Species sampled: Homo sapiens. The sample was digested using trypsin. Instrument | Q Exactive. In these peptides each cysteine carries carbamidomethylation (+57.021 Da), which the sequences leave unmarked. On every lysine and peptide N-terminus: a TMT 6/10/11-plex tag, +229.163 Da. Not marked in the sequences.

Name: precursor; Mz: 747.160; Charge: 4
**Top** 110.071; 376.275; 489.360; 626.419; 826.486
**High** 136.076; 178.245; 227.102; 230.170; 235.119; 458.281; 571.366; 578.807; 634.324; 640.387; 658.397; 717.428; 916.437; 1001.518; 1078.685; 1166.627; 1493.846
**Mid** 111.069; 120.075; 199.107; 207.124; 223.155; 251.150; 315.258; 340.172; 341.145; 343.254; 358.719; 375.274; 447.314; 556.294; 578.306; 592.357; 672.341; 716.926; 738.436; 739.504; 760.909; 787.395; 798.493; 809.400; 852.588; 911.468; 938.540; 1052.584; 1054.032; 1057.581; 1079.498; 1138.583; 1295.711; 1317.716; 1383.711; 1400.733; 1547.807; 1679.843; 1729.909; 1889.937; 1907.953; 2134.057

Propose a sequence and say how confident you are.
IDISPAPENPHFCLSPELLHIK 0.99

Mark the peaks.
110.071: H immonium | 626.419: y3 | 376.275: y1 | 489.360: y2 | 826.486: b6 | 230.170: intact tag | 458.281: b2 | 658.397: b4 | 227.102: internal PE | 1166.627: b9 | 1078.685: y7 | 235.119: internal PH | 571.366: b3 | 640.387: b4-H2O | 341.145: internal PEN | 739.504: y4 | 223.155: internal LH-CO | 343.254: b1 | 1400.733: b11 | 207.124: internal PH-CO | 1889.937: b15-H2O | 251.150: internal LH | 1907.953: b15 | 798.493: a6 | 1383.711: b11-NH3 | 2134.057: b17 | 1547.807: b12 | 199.107: internal PE-CO | 1052.584: b8 | 315.258: a1 | 852.588: y5

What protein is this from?
Dedicator of cytokinesis protein 6 (DOCK6, Q96HP0), residues 498 to 519.

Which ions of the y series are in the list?
y1, y2, y3, y4, y5 and y7.

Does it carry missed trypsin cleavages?
No missed sites.

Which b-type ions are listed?
b1, b2, b3, b4, b6, b8, b9, b11, b12, b15 and b17.